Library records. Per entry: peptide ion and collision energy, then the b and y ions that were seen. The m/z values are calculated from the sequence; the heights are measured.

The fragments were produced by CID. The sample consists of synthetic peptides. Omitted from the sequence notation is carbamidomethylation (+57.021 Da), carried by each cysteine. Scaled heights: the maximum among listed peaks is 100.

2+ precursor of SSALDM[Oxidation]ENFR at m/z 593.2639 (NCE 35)
175.07 = 4 b2+; 175.12 = 4 y1+;
246.11 = 14 b3+; 322.19 = 15 y2+;
356.66 = 1 y5++; 359.19 = 14 b4+;
414.17 = 5 y6++; 436.23 = 15 y3+;
470.71 = 23 y7++; 474.22 = 17 b5+;
506.23 = 83 y8++; 549.75 = 6 y9++;
565.27 = 17 y4+; 621.25 = 5 b6+;
712.31 = 34 y5+; 750.30 = 6 b7+;
827.34 = 100 y6+; 864.34 = 8 b8+;
940.42 = 34 y7+; 1011.41 = 16 b9+;
1011.46 = 16 y8+; 1098.49 = 1 y9+

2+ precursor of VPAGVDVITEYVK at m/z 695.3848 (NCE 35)
197.13 = 1 b2+; 246.18 = 1 y2+;
268.17 = 2 b3+; 325.19 = 7 b4+;
409.24 = 4 y3+; 424.26 = 5 b5+;
426.25 = 1 y7++; 483.76 = 1 y8++;
533.29 = 1 y9++; 538.29 = 2 y4+;
539.28 = 7 b6+; 561.81 = 1 y10++;
597.32 = 1 y11++; 638.35 = 3 b7+;
639.33 = 9 y5+; 645.85 = 100 y12++;
751.43 = 2 b8+; 752.42 = 12 y6+;
851.49 = 10 y7+; 852.48 = 4 b9+;
966.51 = 30 y8+; 981.53 = 4 b10+;
1065.58 = 5 y9+; 1122.60 = 16 y10+;
1144.59 = 4 b11+; 1193.64 = 19 y11+;
1243.66 = 2 b12+; 1290.69 = 2 y12+

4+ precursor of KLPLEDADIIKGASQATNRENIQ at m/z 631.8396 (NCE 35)
242.19 = 11 b2+; 260.16 = 26 y2+;
339.24 = 1 b3+; 348.70 = 1 b6++;
374.20 = 8 y3+; 384.22 = 1 b7++;
387.20 = 4 y6++; 412.91 = 1 b11+++;
437.72 = 24 y7++; 441.73 = 2 b8++;
452.32 = 1 b4+; 455.60 = 3 b13+++;
472.91 = 5 y13+++; 473.24 = 5 y8++;
484.61 = 5 b14+++; 498.27 = 11 b9++;
503.25 = 10 y4+; 510.61 = 1 y14+++;
527.29 = 7 b15+++; 537.27 = 2 y9++;
548.30 = 2 y15+++; 550.97 = 36 b16+++;
554.82 = 10 b10++; 581.37 = 5 b5+;
584.66 = 35 b17+++; 586.64 = 3 y16+++;
610.32 = 5 y17+++; 616.30 = 38 y11++;
618.86 = 70 b11++; 644.82 = 1 y12++;
647.37 = 1 b12++; 648.66 = 2 y18+++;
659.35 = 15 y5+; 674.70 = 83 b19+++;
682.89 = 18 b13++; 696.39 = 7 b6+;
708.86 = 3 y13++; 717.72 = 85 b20+++;
726.41 = 14 b14++; 729.37 = 5 y20+++;
761.72 = 19 y21+++; 765.41 = 7 y14++;
767.43 = 4 b7+; 773.39 = 59 y6+;
790.44 = 100 b15++; 799.42 = 23 y22+++;
821.95 = 2 y15++; 825.96 = 92 b16++;
874.44 = 32 y7+; 876.48 = 20 b17++;
879.46 = 3 y16++; 882.46 = 16 b8+;
914.98 = 1 y17++; 945.47 = 8 y8+;
972.49 = 1 y18++; 995.54 = 11 b9+;
1011.55 = 1 b19++; 1073.53 = 1 y9+;
1076.07 = 1 b20++; 1108.62 = 14 b10+;
1133.10 = 4 b21++; 1236.72 = 1 b11+;
1364.78 = 1 b13+; 1451.81 = 1 b14+

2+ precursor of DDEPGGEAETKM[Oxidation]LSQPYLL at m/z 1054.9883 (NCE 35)
360.10 = 1 b3+; 408.25 = 1 y3+;
457.16 = 2 b4+; 505.30 = 54 y4+;
514.18 = 1 b5+; 565.24 = 1 b11++;
571.20 = 2 b6+; 605.33 = 2 y10++;
633.36 = 7 y5+; 695.30 = 2 b13++;
700.24 = 5 b7+; 705.37 = 5 y12++;
720.39 = 3 y6+; 738.81 = 1 b14++;
771.28 = 4 b8+; 798.40 = 1 y14++;
802.84 = 4 b15++; 826.91 = 2 y15++;
833.48 = 4 y7+; 851.37 = 3 b16++;
875.44 = 48 y16++; 900.32 = 9 b9+;
932.90 = 19 b17++; 939.96 = 22 y17++;
980.51 = 32 y8+; 989.44 = 68 b18++;
997.47 = 26 y18++; 1001.37 = 8 b10+;
1108.61 = 8 y9+; 1129.46 = 3 b11+;
1209.65 = 10 y10+; 1276.50 = 5 b12+;
1338.70 = 5 y11+; 1389.58 = 17 b13+;
1409.73 = 8 y12+; 1476.62 = 13 b14+;
1538.78 = 2 y13+; 1595.80 = 1 y14+;
1604.67 = 100 b15+; 1652.82 = 1 y15+;
1701.73 = 1 b16+; 1749.87 = 1 y16+;
1864.79 = 1 b17+